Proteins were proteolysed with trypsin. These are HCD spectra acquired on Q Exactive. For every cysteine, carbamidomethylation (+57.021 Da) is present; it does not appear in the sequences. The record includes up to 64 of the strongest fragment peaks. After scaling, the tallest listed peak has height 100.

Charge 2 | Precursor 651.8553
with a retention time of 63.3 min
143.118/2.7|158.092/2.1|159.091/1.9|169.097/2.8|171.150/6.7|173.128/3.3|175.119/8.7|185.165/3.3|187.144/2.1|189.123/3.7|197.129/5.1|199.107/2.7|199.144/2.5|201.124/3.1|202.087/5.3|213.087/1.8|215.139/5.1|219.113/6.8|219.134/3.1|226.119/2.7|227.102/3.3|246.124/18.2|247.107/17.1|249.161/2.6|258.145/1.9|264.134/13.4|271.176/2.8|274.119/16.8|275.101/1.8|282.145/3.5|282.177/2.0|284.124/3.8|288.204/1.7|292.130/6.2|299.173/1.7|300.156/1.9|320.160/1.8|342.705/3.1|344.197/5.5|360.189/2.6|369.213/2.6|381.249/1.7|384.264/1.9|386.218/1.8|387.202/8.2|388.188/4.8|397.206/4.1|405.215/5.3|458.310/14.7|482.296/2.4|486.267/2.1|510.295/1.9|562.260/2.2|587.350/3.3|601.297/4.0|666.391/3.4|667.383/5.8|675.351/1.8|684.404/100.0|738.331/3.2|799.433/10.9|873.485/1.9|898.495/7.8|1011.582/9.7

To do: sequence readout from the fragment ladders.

Precursor m/z 651.8553 at 2+ works out to 1301.696 Da neutral mass.

y series, read from the C-terminus, starting from water plus a proton (19.018):
y1 175.119: +156.101 = R
y2 288.204: +113.085 = L/I
y4 458.310: +170.106 = tentatively A + V, or G + L/I, order unknown
y5 587.350: +129.040 = E
y6 684.404: +97.054 = P
y7 799.433: +115.029 = D
y8 898.495: +99.062 = V
y9 1011.582: +113.087 = L/I
MH+ - last y ion: 291.12 = tentatively Q + Y, order unknown

The b-ion series, read from the N-terminus, with a start of 1.007 (one proton):
b2 292.130: +291.123 = tentatively Q + Y, order unknown
b3 405.215: +113.085 = L/I

From these steps alone: <291.123>LVDPE<170.106>LR. Read L as L or I.

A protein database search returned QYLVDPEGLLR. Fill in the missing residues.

- QY: calculated 291.122, observed 291.123
- GL: calculated 170.106, observed 170.106
The whole peptide comes to 1301.698 Da, against 1301.696 measured.

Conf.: confident
Ions assigned:
m/z 175.119: y(1) +R
m/z 288.204: y(2) +L
m/z 458.310: y(4) +GL
m/z 587.350: y(5) +E
m/z 684.404: y(6) +P
m/z 342.705: y(6)++
m/z 799.433: y(7) +D
m/z 898.495: y(8) +V
m/z 1011.582: y(9) +L
m/z 292.130: b(2) +QY
m/z 405.215: b(3) +L
m/z 158.092: y(1)-NH3
m/z 271.176: y(2)-NH3
m/z 384.264: y(3)-NH3
m/z 666.391: y(6)-H2O
m/z 667.383: y(6)-NH3
m/z 274.119: b(2)-H2O
m/z 275.101: b(2)-NH3
m/z 387.202: b(3)-H2O
m/z 388.188: b(3)-NH3
m/z 486.267: b(4)-H2O
m/z 601.297: b(5)-H2O
m/z 264.134: a(2)
m/z 199.107: int(PE-CO)
m/z 213.087: int(DP)
m/z 227.102: int(PE)
m/z 282.145: int(EGL-H2O)
m/z 284.124: int(PEG)
m/z 300.156: int(EGL)
m/z 397.206: int(PEGL)
m/z 510.295: int(PEGLL)